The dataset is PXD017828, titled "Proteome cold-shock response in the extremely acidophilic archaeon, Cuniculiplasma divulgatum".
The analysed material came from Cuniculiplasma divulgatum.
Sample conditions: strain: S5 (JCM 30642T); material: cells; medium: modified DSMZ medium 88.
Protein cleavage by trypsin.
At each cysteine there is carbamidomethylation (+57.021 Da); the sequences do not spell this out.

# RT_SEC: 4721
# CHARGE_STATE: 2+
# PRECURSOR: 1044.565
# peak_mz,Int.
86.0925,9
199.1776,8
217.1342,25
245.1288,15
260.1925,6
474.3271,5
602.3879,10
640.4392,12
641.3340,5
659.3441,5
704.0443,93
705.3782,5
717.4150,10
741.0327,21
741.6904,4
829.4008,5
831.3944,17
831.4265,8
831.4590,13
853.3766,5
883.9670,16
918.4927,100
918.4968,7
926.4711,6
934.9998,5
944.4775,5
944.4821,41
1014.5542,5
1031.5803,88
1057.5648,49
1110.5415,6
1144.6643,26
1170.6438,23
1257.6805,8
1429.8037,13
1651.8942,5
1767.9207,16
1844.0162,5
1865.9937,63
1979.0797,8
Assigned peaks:
260.19 y(2)
474.33 y(4)
602.39 y(6)
717.42 y(7)
831.46 y(8)
918.49 y(9)
1031.58 y(10)
1144.66 y(11)
1429.80 y(14)
1844.02 y(18)
245.13 b(2)
659.34 b(6)
831.39 b(8)
944.48 b(9)
1057.56 b(10)
1170.64 b(11)
1257.68 b(12)
1014.55 y(10)-NH3
641.33 b(6)-H2O
926.47 b(9)-H2O
217.13 a(2)
Call: MLVDSIGDIIISNDGATILK (near certain, 99%)
Chemical formula: C91H158N22O31S; Cleavages seen: 11 of 19; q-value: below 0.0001; Source protein: Thermosome subunit alpha (CPM_1359, A0A1N5VEY8); Residues: 50-69; Taxon: Cuniculiplasma divulgatum; Residues the ladder does not order: M1-L2, V3-I6, G7-D8, G15-A16, T17-I18, L19-K20